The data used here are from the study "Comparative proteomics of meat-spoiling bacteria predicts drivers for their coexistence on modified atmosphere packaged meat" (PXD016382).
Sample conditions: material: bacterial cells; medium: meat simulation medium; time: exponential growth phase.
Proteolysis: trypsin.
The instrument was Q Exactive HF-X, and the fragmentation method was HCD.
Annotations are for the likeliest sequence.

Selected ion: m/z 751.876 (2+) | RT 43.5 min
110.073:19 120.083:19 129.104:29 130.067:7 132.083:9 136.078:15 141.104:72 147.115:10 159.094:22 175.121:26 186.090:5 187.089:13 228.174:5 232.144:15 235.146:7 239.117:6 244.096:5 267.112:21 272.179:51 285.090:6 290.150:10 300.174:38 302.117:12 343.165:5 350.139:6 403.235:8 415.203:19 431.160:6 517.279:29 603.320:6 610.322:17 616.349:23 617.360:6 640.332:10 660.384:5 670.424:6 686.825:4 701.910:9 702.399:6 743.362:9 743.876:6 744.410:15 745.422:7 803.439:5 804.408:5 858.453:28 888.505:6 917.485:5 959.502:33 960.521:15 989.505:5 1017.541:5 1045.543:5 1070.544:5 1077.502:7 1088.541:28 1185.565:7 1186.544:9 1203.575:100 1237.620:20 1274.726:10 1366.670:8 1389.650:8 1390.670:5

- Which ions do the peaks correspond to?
  175.121	y1 +R
290.150	y2 +D
403.235	y3 +L
517.279	y4 +N
616.349	y5 +V
744.410	y6 +Q
858.453	y7 +N
959.502	y8 +T
1088.541	y9 +E
1203.575	y10 +D
1389.650	y11 +W
300.174	b2 +IW
415.203	b3 +D
1070.544	y9-18
1185.565	y10-18
1186.544	y10-17
686.825	y11-17(2+)
272.179	a2
743.362	precursor-17(2+)
302.117	internal WD
343.165	internal NLD
431.160	internal WDE
159.094	W immonium

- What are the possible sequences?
    IWDETNQVNLDR [confident]

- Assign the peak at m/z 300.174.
  m/z 300.174 is assigned as b2, that is, the first 2 residues (IW), charge 1+.